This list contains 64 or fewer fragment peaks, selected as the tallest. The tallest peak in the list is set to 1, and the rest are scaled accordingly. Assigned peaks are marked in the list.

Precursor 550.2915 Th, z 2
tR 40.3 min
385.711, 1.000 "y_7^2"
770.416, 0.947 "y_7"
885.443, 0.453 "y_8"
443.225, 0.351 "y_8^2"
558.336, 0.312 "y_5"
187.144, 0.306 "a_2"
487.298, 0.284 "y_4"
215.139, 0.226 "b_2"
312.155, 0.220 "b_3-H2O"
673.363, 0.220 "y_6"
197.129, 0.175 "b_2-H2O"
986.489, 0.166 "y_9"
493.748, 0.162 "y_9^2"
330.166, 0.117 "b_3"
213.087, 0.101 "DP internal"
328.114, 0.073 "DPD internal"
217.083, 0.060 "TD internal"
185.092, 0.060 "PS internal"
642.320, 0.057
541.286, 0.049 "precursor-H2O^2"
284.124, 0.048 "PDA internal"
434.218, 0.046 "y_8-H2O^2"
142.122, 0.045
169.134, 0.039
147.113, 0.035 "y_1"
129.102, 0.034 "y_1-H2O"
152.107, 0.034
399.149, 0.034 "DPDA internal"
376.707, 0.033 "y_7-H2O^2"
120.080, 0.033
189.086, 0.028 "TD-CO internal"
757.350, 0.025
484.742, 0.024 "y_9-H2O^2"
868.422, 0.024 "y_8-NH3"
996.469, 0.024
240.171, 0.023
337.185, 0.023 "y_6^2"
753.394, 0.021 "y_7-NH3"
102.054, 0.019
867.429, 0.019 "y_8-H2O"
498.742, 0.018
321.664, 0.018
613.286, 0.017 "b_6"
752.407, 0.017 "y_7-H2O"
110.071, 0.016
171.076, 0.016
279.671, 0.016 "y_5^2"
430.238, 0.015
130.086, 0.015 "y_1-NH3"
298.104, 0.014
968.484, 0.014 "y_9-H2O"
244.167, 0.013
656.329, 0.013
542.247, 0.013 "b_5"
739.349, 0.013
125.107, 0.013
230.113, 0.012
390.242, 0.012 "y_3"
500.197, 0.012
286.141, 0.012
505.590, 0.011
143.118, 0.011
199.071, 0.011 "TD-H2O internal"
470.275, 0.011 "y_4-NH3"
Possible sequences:
#1 LTDPDAPSRK: very high
PTMs: none; Monoisotopic mass: 1098.5669 Da; Precursor error: +1.4 ppm; Protein: Phosphatidylethanolamine-binding protein 1 (PEBP1, P30086); Location: 68-77; Precursor neutral mass: 1098.568 Da

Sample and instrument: The sample material stems from Homo sapiens. Fragmentation mode: HCD.